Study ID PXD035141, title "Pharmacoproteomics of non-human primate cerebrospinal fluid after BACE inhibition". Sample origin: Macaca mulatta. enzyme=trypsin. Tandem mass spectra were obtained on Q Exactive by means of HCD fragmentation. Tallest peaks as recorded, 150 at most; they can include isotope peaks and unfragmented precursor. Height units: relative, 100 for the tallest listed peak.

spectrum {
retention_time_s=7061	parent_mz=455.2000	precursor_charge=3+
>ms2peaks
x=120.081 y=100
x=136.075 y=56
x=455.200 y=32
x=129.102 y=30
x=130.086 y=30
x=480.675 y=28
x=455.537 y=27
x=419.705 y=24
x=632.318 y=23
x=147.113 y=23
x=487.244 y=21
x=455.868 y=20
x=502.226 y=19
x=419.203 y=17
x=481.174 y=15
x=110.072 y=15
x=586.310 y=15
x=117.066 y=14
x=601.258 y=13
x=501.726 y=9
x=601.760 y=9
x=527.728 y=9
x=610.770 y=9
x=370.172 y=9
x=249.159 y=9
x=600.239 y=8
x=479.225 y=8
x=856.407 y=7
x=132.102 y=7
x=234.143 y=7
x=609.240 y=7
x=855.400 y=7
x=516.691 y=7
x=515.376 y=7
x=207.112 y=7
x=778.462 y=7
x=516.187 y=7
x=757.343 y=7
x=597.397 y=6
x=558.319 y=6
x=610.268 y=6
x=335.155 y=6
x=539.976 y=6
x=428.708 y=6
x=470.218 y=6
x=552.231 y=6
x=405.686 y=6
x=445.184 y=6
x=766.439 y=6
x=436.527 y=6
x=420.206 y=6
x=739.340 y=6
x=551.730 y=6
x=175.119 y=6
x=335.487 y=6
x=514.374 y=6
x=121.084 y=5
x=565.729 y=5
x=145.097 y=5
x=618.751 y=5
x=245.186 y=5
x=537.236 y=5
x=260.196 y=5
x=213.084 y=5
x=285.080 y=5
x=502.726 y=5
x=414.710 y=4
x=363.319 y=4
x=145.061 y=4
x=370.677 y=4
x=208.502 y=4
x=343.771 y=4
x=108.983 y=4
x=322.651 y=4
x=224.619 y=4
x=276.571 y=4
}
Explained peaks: a2 (117.066), imm F (120.081), imm F isotope (121.084), y1-18 (129.102), y1-17 (130.086), b2 (145.061), y1 (147.113), y2 (234.143), y8^2+ (405.686), precursor^3+ (455.200), precursor^3+ isotope (455.537), precursor^3+ 2nd isotope (455.868), y9-18^2+ (470.218), y9^2+ (479.225), y10-18^2+ (527.728), y11-18^2+ (601.258), y11-18^2+ isotope (601.760), y11^2+ (610.268), y11^2+ isotope (610.770)
Call: GSFDFPVGDAVSK with a calcium ion in place of two protons (+37.947 Da); the site is not settled - 0.40